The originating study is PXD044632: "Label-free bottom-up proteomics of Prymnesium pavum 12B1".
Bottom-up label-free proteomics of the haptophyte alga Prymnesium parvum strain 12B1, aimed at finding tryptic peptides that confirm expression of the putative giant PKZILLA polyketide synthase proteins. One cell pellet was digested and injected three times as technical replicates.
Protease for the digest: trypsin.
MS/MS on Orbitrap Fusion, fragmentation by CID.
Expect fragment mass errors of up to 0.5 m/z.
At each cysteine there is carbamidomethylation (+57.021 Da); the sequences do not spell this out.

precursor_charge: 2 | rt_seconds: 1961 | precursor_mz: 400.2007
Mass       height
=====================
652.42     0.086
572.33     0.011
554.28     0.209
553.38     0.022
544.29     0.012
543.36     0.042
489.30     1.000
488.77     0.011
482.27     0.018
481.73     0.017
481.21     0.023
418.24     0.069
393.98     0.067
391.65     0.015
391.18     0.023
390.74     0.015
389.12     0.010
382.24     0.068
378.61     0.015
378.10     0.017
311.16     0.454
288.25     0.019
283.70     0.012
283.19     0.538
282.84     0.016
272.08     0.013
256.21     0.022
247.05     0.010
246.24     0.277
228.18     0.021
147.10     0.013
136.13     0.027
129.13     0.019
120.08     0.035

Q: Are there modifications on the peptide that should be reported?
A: None to report.

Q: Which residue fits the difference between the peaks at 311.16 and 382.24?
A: That is a gap of 71.08, so it matches alanine (A) (residue mass 71.04).

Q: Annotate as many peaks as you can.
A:
* 246.24 = y2 +VK
* 418.24 = y4 +GD
* 489.30 = y5 +A
* 652.42 = y6 +Y
* 311.16 = b2 +FY
* 382.24 = b3 +A
* 554.28 = b5 +GD
* 228.18 = y2-H2O
* 283.19 = a2
* 391.18 = parent-H2O(2+)
* 136.13 = imm Y

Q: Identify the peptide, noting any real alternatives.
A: FYAGDVK, confident, 99%

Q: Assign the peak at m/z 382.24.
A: m/z: 382.24 | Ion: b3 | Description: the first 3 residues (FYA), charge 1+

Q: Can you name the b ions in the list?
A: b2, b3 and b5.

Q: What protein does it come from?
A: Alpha-galactosidase (AB1Y20_018507, A0AB34JQ36), residues 136 to 142.

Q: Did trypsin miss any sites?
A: None were missed.